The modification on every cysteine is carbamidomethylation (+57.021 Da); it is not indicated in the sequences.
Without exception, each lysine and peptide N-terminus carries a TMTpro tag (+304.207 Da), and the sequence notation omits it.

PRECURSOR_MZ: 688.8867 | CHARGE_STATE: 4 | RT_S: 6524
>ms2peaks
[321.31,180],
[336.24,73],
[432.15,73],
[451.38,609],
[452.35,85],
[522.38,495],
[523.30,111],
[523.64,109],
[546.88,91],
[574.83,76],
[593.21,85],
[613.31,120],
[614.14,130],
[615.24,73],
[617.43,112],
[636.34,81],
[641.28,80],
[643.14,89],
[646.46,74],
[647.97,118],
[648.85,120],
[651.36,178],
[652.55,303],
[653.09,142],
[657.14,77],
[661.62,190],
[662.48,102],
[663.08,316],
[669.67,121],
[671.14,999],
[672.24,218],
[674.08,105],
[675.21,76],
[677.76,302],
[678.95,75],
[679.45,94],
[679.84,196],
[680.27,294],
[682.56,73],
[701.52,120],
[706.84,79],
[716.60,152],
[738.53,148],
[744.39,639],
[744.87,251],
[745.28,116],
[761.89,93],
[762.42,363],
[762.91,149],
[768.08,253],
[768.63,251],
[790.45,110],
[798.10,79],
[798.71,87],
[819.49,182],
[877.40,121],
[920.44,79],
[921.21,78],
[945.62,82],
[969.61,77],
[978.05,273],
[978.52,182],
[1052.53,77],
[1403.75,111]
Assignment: LAQVIFDKNDSDFEAK 0.99
Mods: only the fixed ones
Monoisotopic mass: 2751.5265 Da
Bond coverage: 11 of 15
Source protein: Ubiquitin-associated protein 2 (UBAP2, Q5T6F2)
Location: 41-56
Peak labels: 451.38 (y1+) | 452.35 (y1+ iso1) | 522.38 (y2+) | 523.30 (y2+ iso1) | 593.21 (y10+++) | 617.43 (b3+) | 651.36 (y3+) | 679.84 (y12+++) | 716.60 (b4+) | 762.42 (b8++) | 798.71 (y4+) | 819.49 (b9++) | 877.40 (b10++) | 920.44 (b11++) | 978.05 (b12++)

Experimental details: Organism(s): Homo sapiens. OOPS (AGPC phase partition) interfaces and inputs solubilised in RapiGest, reduced, alkylated, trypsin digested, TMTpro labelled, high-pH reverse-phase fractionated; nano-LC C18 on Orbitrap Eclipse, DDA with TMT MS2/MS3. Recorded for this sample: material: cultured cells; extract: OOPS interface (RNA-bound proteins); mixed conditions: mesothelioma patient-derived cell lines 7T, 8T, 13T and healthy primary control cells. The proteins underwent trypsin digestion. Fragmentation = CID. The fragment scans are low resolution (about ±0.5 m/z).